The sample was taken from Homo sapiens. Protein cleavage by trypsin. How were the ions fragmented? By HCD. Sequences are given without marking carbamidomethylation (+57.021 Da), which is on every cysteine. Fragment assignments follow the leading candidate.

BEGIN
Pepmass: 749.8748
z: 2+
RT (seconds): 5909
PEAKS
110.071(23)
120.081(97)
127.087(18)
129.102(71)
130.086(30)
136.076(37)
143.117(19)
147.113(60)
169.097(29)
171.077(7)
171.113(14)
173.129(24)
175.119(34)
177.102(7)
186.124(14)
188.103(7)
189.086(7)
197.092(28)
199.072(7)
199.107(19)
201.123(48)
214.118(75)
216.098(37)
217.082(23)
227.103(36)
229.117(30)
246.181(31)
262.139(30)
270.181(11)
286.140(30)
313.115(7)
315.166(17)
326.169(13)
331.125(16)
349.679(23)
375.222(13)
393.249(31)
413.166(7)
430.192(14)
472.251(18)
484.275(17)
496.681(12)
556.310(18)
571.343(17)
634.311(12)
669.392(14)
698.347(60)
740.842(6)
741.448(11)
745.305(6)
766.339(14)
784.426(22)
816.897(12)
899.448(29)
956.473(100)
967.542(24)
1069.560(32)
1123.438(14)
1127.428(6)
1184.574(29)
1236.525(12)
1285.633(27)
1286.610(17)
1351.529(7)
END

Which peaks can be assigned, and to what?
147.113 -> y1 +K, 246.181 -> y2 +V, 393.249 -> y3 +F, 556.310 -> y4 +Y, 669.392 -> y5 +L, 784.426 -> y6 +D, 899.448 -> y7 +N[Deamidated], 956.473 -> y8 +G, 1069.560 -> y9 +L, 1184.574 -> y10 +D, 1285.633 -> y11 +T, 214.118 -> b2 +VN, 315.166 -> b3 +T, 430.192 -> b4 +D, 129.102 -> y1-18, 130.086 -> y1-17, 634.311 -> y11-18^2, 197.092 -> b2-17, 413.166 -> b4-17, 186.124 -> a2, 143.117 -> internal-LG-28, 171.113 -> internal-LG, 188.103 -> internal-NT-28, 189.086 -> internal-TD-28, 199.072 -> internal-TD-18, 201.123 -> internal-DL-28, 216.098 -> internal-NT, 217.082 -> internal-TD, 229.117 -> internal-DL, 286.140 -> internal-DLG, 313.115 -> internal-NTD-18, 331.125 -> internal-NTD, 120.081 -> immonium F, 136.076 -> immonium Y

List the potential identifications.
VNTDLGN[Deamidated]DLYFVK
How sure: 99%
Could also be: none in contention

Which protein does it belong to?
RNA polymerase-associated protein LEO1 (LEO1, Q8WVC0), residues 365 to 377.

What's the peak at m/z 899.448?
The signal at m/z 899.448 corresponds to y7, namely the last 7 residues (NDLYFVK), charge 1+.

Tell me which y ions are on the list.
y1, y2, y3, y4, y5, y6, y7, y8, y9, y10 and y11.

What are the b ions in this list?
b2, b3 and b4.